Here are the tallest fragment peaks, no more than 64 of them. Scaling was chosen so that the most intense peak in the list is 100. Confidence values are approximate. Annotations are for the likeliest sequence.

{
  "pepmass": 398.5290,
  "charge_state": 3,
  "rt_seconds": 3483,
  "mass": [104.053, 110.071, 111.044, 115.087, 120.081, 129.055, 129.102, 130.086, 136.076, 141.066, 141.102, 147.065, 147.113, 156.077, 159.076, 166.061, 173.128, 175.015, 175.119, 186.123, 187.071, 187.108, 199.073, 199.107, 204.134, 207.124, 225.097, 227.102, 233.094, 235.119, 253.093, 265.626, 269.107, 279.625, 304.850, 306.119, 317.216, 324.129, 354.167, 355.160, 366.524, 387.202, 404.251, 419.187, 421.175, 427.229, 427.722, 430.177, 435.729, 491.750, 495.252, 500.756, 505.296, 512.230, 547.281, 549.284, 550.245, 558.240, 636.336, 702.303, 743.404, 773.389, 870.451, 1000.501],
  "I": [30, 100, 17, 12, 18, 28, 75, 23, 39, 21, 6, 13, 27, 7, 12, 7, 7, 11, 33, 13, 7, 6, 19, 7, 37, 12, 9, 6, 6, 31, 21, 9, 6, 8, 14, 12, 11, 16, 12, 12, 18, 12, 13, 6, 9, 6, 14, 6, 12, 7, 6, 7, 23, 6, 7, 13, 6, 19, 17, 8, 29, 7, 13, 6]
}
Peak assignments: [(147.113, "y1 +K"), (204.134, "y2 +G"), (317.216, "y3 +L"), (404.251, "y4 +S"), (505.296, "y5 +T"), (636.336, "y6 +M"), (773.389, "y7 +H"), (387.202, "y7 2+"), (870.451, "y8 +P"), (435.729, "y8 2+"), (187.071, "b2 +AD"), (324.129, "b3 +H"), (421.175, "b4 +P"), (558.240, "b5 +H"), (279.625, "b5 2+"), (129.102, "y1-H2O"), (130.086, "y1-NH3"), (186.123, "y2-H2O"), (187.108, "y2-NH3"), (495.252, "y9-H2O 2+"), (306.119, "b3-H2O"), (430.177, "b8-H2O 2+"), (159.076, "a2"), (207.124, "HP-CO internal"), (225.097, "DH-CO internal"), (233.094, "MT internal"), (235.119, "HP internal"), (253.093, "DH internal"), (269.107, "HM internal"), (104.053, "imm. M"), (110.071, "imm. H")]
Hits:
1. ADHPHMTSLGK: 0.99
Elemental formula: C50H80N16O16S
Theoretical neutral mass: 1192.5659 Da
Mass error: -0.6 ppm
Share of listed intensity explained: 58%
Cleavages seen: 9 of 10
Protein match: Spermatogenesis-associated protein 31E1 (SPATA31E1, Q6ZUB1)
Location: 386-396
Measured neutral mass: 1192.565 Da

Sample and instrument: Sample from Homo sapiens. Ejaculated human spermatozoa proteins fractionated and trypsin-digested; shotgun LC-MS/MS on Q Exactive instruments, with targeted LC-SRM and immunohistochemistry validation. Recorded for this sample: material: ejaculated spermatozoa. Proteins were digested with trypsin. The method of fragmentation was HCD.